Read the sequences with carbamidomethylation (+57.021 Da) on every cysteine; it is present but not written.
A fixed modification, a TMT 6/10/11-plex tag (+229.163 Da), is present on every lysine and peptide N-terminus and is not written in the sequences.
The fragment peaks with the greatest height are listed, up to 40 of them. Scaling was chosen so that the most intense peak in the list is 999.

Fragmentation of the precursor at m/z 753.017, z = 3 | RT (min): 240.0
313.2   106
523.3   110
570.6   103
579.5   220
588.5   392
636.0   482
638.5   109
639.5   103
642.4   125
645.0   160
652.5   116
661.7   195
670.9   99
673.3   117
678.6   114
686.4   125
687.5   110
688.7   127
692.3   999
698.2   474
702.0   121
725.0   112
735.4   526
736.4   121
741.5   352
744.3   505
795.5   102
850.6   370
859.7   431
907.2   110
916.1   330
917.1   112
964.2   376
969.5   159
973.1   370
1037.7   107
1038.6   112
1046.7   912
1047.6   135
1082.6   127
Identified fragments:
313.2,y2
969.5,y8
1082.6,y9
673.3,b4
588.5,b9^2+
645.0,b10^2+
702.0,b11^2+
859.7,b14^2+
916.1,b15^2+
973.1,b16^2+
1046.7,b17^2+
523.3,y4-17
579.5,b9-18^2+
636.0,b10-18^2+
850.6,b14-18^2+
907.2,b15-18^2+
964.2,b16-18^2+
1037.7,b17-18^2+
Possible identities: {"ISDQDNDGTLNDAELNFF": "60%"}
Precursor neutral mass: 2256.029 Da

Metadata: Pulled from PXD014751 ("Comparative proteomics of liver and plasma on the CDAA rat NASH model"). In terms of species, the sample is from Rattus norvegicus. Conditions of this sample: strain: Han Wistar (RjHan:WI); time: 12 weeks on diet; diet: CDAA and CSAA animals mixed in one TMT plex. The peptides come from proteins digested with trypsin. The mass spectrometer used was Orbitrap Fusion Lumos, with CID as the fragmentation method. The fragment scans are low resolution (about ±0.5 m/z).